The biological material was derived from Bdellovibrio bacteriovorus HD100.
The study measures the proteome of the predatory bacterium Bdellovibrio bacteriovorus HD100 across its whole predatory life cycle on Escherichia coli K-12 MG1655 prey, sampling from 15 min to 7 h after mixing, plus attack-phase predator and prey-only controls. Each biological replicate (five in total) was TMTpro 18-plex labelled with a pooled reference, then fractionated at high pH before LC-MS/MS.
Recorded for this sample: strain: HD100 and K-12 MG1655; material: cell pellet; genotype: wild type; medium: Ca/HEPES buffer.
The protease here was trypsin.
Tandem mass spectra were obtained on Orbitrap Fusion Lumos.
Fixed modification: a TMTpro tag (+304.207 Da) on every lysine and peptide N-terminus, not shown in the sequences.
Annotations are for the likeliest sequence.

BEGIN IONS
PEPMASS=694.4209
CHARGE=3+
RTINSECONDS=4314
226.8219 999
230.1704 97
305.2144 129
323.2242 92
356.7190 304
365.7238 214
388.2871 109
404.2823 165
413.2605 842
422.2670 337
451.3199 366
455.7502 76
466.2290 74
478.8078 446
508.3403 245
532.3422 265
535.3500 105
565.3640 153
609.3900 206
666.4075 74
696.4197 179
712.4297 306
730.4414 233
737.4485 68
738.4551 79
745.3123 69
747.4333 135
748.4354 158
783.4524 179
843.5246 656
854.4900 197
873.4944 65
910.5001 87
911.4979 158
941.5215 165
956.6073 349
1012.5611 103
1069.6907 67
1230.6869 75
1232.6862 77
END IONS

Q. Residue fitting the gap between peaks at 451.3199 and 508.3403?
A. Between the peaks lies a gap of 57.0204, matching glycine (G), for which the residue mass is 57.0215.

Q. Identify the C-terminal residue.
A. Lysine, i.e. K.

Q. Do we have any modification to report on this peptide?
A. No reportable modification.

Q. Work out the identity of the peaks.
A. 451.3199 (y1); 508.3403 (y2); 609.3900 (y3); 696.4197 (y4); 783.4524 (y5); 854.4900 (y6); 941.5215 (y7); 1012.5611 (y8); 404.2823 (b1); 532.3422 (b2); 730.4414 (b4); 843.5246 (b5); 956.6073 (b6); 1069.6907 (b7); 712.4297 (b4-18); 305.2144 (tag ion)

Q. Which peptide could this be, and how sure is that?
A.
1. VQPTIILASASSTGK, probability 0.99

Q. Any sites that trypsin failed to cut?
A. Missed cleavages: none.

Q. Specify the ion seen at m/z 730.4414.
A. The ion b4 gives the peak at m/z 730.4414; it corresponds to the first 4 residues (VQPT), charge 1+.